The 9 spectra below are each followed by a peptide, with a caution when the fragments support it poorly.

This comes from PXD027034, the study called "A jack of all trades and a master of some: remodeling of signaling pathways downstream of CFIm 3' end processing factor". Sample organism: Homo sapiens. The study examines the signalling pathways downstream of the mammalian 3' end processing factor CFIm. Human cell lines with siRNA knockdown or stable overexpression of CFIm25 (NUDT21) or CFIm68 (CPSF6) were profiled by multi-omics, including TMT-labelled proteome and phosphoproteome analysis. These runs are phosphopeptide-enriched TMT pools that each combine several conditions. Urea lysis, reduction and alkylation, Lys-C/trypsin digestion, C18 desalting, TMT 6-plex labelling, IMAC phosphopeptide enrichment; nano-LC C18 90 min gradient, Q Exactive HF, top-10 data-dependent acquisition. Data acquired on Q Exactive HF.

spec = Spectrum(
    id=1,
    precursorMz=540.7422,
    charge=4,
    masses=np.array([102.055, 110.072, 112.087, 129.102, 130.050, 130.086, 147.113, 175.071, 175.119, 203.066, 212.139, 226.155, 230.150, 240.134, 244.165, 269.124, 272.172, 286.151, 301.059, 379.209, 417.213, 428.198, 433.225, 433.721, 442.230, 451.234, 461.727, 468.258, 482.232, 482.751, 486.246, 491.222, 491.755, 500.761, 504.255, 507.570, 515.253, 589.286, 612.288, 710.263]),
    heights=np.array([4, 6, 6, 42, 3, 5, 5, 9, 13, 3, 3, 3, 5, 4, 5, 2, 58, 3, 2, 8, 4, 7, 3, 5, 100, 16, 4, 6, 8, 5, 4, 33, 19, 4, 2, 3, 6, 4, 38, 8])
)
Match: unknown

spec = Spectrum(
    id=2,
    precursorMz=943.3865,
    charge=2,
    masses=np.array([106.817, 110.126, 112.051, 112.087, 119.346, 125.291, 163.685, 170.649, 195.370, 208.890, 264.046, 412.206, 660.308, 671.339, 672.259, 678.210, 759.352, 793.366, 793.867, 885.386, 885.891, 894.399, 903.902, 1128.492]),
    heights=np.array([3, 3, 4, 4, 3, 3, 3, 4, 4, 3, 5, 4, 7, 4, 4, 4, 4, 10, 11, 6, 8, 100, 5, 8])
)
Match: not identified

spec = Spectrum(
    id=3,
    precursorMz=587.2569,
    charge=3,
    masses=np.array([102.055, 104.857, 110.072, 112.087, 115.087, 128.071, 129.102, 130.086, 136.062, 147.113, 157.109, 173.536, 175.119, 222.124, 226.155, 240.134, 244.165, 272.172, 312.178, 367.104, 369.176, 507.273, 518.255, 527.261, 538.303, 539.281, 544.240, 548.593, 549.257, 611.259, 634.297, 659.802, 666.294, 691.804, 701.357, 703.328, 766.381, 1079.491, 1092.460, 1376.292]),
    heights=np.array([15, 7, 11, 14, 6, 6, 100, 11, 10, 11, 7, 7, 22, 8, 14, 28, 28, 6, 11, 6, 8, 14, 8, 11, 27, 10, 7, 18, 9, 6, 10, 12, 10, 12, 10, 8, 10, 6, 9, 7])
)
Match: unidentified

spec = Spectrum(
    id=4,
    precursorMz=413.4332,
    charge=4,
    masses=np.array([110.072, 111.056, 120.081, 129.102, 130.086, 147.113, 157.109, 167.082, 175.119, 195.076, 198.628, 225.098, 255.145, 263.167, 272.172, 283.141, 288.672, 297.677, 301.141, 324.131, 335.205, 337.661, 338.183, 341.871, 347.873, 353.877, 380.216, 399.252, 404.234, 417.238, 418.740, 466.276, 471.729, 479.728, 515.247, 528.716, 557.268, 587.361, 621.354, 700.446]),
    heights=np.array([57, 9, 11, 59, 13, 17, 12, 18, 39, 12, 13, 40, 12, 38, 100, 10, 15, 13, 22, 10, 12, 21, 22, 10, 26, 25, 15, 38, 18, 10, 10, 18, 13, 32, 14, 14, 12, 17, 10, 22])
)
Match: no confident match

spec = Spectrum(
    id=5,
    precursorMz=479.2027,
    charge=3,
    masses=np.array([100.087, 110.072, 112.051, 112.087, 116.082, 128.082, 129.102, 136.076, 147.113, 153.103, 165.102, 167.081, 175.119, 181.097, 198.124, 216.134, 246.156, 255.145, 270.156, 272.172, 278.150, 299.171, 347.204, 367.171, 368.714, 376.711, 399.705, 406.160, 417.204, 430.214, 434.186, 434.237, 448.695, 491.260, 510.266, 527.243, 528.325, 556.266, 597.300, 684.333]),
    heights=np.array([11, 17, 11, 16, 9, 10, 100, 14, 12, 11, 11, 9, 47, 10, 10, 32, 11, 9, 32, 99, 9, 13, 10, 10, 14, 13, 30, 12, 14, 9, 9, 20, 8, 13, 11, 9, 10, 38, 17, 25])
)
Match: unassigned

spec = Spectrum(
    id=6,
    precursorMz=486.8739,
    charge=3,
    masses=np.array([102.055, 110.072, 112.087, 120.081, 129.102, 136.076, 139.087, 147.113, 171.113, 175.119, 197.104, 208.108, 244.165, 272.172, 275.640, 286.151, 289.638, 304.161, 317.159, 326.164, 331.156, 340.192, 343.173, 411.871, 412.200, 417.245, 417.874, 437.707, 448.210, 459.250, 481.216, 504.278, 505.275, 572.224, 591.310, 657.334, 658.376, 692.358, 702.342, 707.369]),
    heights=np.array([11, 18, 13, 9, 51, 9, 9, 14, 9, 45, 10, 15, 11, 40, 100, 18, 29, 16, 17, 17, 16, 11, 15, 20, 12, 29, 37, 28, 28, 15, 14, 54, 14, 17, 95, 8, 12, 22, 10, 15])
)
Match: no peptide assigned

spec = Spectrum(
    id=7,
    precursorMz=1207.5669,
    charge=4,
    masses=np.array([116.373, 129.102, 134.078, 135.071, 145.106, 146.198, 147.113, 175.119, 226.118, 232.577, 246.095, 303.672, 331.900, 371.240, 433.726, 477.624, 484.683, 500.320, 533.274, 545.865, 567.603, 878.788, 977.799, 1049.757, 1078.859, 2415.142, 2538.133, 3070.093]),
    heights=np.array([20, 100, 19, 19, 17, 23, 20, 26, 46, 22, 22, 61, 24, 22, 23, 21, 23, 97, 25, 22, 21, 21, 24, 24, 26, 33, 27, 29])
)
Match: no peptide assigned

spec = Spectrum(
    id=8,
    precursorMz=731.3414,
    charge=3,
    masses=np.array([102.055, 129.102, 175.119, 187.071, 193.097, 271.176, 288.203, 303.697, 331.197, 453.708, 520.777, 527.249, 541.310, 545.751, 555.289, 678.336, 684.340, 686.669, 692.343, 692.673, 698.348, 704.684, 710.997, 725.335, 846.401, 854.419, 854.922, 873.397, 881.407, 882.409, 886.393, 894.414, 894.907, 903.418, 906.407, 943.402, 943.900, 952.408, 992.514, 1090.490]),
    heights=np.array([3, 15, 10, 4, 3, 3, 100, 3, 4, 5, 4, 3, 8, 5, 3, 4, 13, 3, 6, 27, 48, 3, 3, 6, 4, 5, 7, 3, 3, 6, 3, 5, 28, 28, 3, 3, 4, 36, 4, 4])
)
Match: unknown

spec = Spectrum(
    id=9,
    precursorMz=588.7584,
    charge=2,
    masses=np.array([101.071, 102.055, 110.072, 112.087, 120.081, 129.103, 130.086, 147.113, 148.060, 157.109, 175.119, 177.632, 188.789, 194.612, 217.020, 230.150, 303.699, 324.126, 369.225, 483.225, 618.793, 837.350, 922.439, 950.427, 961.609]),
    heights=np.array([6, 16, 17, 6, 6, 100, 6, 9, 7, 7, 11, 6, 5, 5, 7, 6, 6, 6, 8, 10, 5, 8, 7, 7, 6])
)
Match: no peptide assigned